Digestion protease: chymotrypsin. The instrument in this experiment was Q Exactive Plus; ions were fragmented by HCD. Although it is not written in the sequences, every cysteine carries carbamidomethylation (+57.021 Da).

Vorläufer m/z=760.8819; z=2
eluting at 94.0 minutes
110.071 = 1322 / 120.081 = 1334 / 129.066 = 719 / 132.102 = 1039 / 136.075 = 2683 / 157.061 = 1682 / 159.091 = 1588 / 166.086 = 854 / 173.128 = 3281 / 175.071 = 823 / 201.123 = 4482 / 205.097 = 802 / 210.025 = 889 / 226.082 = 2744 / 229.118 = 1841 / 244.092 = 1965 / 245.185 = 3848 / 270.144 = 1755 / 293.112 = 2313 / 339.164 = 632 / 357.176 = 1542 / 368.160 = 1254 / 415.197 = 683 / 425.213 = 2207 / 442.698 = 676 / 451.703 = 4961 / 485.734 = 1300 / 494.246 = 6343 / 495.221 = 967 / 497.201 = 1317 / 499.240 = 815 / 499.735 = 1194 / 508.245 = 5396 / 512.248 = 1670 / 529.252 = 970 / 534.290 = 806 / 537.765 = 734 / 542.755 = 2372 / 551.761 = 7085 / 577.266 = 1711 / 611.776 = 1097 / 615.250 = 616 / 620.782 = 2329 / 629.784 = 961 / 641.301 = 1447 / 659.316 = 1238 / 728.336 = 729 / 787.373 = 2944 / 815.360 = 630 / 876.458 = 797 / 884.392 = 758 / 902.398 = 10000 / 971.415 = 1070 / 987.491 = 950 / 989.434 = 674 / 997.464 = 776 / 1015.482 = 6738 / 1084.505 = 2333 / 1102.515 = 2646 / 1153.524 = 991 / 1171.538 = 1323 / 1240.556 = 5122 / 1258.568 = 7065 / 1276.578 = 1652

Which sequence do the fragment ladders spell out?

A neutral mass of 1519.749 Da follows from the precursor at m/z 760.8819 with charge 2+.

b ions in order from the N-terminus, measured from a proton (1.007):
b2 175.071: +174.064 = a mass that would fit S + S
b4 425.213: +250.142 = a gap that may be H + L/I (this step gives no order)
b5 512.248: +87.035 = S
b6 659.316: +147.068 = F
b7 787.373: +128.057 = Q
b8 902.398: +115.025 = D
b9 1015.482: +113.084 = L/I
b10 1102.515: +87.033 = S
b12 1276.578: +174.063 = a mass that would fit S + S
Last b ion to MH+ minus water: 226.17 = a mass that would fit L/I + L/I

Result: (174.064 Da)(250.142 Da)SFQDLS(174.063 Da)(226.17 Da), incomplete where a mass is shown. Any L could be I.

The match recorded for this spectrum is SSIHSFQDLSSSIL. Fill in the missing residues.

174.064 Da is SS, whose residues add up to 174.064.
250.142 Da is IH, whose residues add up to 250.143.
174.063 Da is SS, whose residues add up to 174.064.
226.17 Da is IL, whose residues add up to 226.168.
The peptide's calculated mass is 1519.752 Da.

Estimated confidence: 99%
Peak identities:
132.102	y1
245.185	y2
175.071	b2
425.213	b4
512.248	b5
659.316	b6
787.373	b7
902.398	b8
451.703	b8(2+)
1015.482	b9
508.245	b9(2+)
1102.515	b10
551.761	b10(2+)
1276.578	b12
157.061	b2-18
270.144	b3-18
641.301	b6-18
884.392	b8-18
442.698	b8-18(2+)
997.464	b9-18
499.240	b9-18(2+)
499.735	b9-17(2+)
1084.505	b10-18
542.755	b10-18(2+)
1171.538	b11-18
1258.568	b12-18
629.784	b12-18(2+)
987.491	a9
173.128	int(SI-28)
201.123	int(SI)
229.118	int(DL)
244.092	int(QD)
357.176	int(QDL)
110.071	H immonium
120.081	F immonium